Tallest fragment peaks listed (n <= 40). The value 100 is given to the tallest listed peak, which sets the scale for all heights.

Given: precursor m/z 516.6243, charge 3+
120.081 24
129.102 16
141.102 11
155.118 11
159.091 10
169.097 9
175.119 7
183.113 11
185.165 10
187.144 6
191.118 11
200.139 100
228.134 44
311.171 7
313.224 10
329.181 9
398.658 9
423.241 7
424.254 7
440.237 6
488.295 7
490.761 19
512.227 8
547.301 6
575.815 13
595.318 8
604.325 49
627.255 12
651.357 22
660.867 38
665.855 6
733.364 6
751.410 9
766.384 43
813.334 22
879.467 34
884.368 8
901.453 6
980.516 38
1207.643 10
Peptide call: NIIGGLTLDYNKAR [firm, 99%]
Modifications: none
Calculated mass: 1546.8467 Da
Precursor mass error: +2.8 ppm
Matched intensity: 67%
Bonds covered: 10 of 13
Neutral mass: 1546.851 Da
Peak identities:
| m/z | ion |
|---|---|
| 175.12 | y1 |
| 200.14 | a2 |
| 228.13 | b2 |
| 313.22 | a3 |
| 329.18 | internal GGLT |
| 440.24 | y7++ |
| 488.30 | y4 |
| 490.76 | y8++ |
| 547.30 | y9++ |
| 575.82 | y10++ |
| 595.32 | y11-H2O++ |
| 604.33 | y11++ |
| 651.36 | y5 |
| 660.87 | y12++ |
| 766.38 | y6 |
| 879.47 | y7 |
| 980.52 | y8 |
| 1207.64 | y11 |

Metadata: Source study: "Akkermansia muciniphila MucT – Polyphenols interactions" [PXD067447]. The sample was sourced from Akkermansia muciniphila ATCC BAA-835. Proteins were subjected to digestion with trypsin. Instrument: Orbitrap Exploris 480, HCD.